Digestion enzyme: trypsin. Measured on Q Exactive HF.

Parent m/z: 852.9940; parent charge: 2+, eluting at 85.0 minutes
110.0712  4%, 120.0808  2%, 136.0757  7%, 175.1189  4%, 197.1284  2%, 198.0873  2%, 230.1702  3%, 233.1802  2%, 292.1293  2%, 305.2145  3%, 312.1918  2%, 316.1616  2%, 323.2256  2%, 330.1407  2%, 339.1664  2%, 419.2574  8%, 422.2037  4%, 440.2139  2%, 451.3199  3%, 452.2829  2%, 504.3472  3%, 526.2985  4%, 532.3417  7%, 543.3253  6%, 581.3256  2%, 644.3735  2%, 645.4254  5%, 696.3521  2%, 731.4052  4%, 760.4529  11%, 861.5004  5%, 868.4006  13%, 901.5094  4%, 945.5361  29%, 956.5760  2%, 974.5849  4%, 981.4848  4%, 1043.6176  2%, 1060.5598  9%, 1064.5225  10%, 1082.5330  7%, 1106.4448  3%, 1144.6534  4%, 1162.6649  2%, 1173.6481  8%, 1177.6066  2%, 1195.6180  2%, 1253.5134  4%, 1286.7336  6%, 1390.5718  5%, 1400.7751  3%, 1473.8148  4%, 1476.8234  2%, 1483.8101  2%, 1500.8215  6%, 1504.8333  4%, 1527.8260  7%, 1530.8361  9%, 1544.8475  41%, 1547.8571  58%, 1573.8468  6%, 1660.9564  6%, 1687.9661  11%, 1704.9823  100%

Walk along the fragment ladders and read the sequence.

The precursor m/z of 852.9940 at charge 2+ translates to a neutral mass of 1703.973 Da.

With water plus a proton (19.018) as the starting point, the y ladder from the C-terminus reads:
y1 175.1189: +156.1011 = R
y? 543.3253: +368.2064 = a gap, left open
y? 644.3735: +101.0482 = T
y? 731.4052: +87.0317 = S
y? 945.5361: +214.1309 = a mass that would fit L/I + T
y? 1060.5598: +115.0237 = D
y? 1173.6481: +113.0883 = L/I
y? 1286.7336: +113.0855 = L/I
From the last y ion to the intact peptide (MH+): 418.25 = N with the terminal +304.21

b ladder as read from the N-terminus, with a proton (1.007) as the base:
b1 419.2574: +418.2501 = N with the terminal +304.21
b2 532.3417: +113.0843 = L/I
b3 645.4254: +113.0837 = L/I
b4 760.4529: +115.0275 = D
b5 861.5004: +101.0475 = T
b6 974.5849: +113.0845 = L/I
b8 1162.6649: +188.0800 = a mass that would fit G + M, or S + T

What the steps support is (+304.21)-NLLDTLST[gap 368.2064]R; they leave the rest open. L = Leu or Ile.

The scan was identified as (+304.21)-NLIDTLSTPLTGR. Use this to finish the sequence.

Gap 368.2064 -> PLTG (368.206)
Peptide mass: 1703.974 Da (calculated).

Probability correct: 0.99
Ion assignments: 175.1189: y1, 305.2145: tag ion, 312.1918: TPL internal, 316.1616: y3-NH3, 419.2574: b1, 504.3472: a2, 526.2985: y5-NH3, 532.3417: b2, 543.3253: y5, 644.3735: y6, 645.4254: b3, 731.4052: y7, 760.4529: b4, 861.5004: b5, 945.5361: y9, 956.5760: b6-H2O, 974.5849: b6, 1060.5598: y10, 1144.6534: b8-H2O, 1162.6649: b8, 1173.6481: y11, 1286.7336: y12, 1704.9823: prec